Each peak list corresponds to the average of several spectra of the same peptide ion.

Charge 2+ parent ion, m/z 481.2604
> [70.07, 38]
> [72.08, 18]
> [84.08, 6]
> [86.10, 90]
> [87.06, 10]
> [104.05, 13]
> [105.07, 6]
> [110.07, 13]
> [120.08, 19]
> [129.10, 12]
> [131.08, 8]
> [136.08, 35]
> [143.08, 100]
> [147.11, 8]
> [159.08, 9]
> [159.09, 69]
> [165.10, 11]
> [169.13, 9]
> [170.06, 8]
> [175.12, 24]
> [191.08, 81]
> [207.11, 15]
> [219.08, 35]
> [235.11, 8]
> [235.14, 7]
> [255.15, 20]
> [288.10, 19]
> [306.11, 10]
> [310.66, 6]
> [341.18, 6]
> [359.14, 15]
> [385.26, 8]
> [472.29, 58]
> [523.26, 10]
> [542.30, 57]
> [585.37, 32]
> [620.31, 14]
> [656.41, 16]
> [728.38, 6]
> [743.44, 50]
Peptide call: SMSAISIPR
Estimated probability: 0.99
Other candidates: none close
Modifications: none | Calculated monoisotopic mass: 960.5063 Da | Explained intensity: 54% | Bonds covered: 6 of 8 | Protein match: Phosphoenolpyruvate-protein phosphotransferase (ptsI, P08839) | Protein positions: 524-532 | Protein's organism: Escherichia coli
Marked peaks: 175.12 = y1, 385.26 = y3, 472.29 = y4, 585.37 = y5, 656.41 = y6, 743.44 = y7, 219.08 = b2, 306.11 = b3, 255.15 = y2-NH3, 288.10 = b3-H2O, 359.14 = b4-H2O, 191.08 = a2, 131.08 = internal SA-CO, 159.08 = internal SA, 70.07 = imm(P), 86.10 = imm(L/I), 104.05 = imm(M)

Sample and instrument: The sample was sourced from Escherichia coli. Precursor fragmentation: HCD.